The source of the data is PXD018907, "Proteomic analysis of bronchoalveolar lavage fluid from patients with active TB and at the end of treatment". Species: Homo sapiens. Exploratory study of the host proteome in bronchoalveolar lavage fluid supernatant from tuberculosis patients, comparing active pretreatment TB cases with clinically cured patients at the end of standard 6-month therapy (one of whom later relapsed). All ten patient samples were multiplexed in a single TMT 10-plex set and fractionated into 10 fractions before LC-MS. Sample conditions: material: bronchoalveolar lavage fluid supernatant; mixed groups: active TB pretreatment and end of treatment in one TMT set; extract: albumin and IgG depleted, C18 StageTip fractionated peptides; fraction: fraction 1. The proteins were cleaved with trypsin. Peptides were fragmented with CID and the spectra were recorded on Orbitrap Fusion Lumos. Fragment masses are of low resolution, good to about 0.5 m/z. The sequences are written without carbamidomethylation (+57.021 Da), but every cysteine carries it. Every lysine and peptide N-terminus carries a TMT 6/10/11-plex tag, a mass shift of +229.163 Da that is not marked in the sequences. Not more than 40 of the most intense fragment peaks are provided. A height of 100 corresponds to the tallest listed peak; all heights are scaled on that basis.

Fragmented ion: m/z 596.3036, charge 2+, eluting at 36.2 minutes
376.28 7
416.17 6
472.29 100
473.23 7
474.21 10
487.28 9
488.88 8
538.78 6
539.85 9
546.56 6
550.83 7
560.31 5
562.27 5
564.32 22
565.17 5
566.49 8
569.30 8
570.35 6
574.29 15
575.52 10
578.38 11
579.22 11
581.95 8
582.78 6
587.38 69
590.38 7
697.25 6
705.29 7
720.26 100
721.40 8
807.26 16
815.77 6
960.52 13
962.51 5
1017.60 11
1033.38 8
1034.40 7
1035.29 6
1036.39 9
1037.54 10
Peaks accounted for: 472.29 (y4) | 560.31 (b3 +ENS) | 720.26 (b4 +C) | 1017.60 (b7 +LSP) | 587.38 (prec-H2O 2+) | 721.40 (b4 13C)
Top hit: ENSCLSPR, 80%
Observed mass: 1190.593 Da